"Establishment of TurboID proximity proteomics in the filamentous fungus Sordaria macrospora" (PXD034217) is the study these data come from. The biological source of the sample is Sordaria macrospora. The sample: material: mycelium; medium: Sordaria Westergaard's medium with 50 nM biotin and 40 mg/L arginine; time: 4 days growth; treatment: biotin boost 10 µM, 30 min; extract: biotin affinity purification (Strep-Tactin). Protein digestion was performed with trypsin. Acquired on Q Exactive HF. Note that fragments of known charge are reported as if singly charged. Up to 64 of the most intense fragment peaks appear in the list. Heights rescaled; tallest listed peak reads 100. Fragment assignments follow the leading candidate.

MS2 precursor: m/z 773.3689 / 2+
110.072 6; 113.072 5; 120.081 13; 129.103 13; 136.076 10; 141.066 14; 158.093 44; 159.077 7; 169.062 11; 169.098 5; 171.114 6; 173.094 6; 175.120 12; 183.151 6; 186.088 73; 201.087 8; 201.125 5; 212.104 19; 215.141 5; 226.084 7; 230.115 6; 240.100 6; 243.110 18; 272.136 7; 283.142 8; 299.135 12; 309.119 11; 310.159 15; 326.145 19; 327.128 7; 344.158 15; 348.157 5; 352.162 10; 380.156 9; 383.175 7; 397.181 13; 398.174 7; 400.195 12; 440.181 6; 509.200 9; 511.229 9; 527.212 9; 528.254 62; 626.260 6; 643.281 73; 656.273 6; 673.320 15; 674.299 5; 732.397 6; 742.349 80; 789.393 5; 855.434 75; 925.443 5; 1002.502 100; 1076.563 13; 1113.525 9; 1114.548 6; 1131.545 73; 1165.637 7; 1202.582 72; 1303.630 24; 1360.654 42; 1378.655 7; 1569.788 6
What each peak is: y8 at 1002.50 | y6 at 742.35 | y7 at 855.43 | y9 at 1131.55 | b2 at 186.09 | y5 at 643.28 | y10 at 1202.58 | y4 at 528.25 | a2 at 158.09 | y12 at 1360.65 | y11 at 1303.63 | b4-H2O at 326.15 | AGT-H2O internal at 212.10 | b3 at 243.11 | b4 at 344.16 | GT-H2O internal at 141.07 | imm(F) at 120.08 | b5-H2O at 397.18 | y1 at 175.12 | y3 at 400.20 | b2-NH3 at 169.06 | b6-NH3 at 527.21 | y4-NH3 at 511.23 | y9-H2O at 1113.53 | AE internal at 201.09 | b4-NH3 at 327.13 | y2 at 272.14 | GT internal at 159.08 | b3-NH3 at 226.08 | AGT internal at 230.12 | TA internal at 173.09 | y5-NH3 at 626.26 | AEF internal at 348.16
Call: NAGTAEFLVDQQN(-nh3)R [70%]
Neutral mass: 1544.723 Da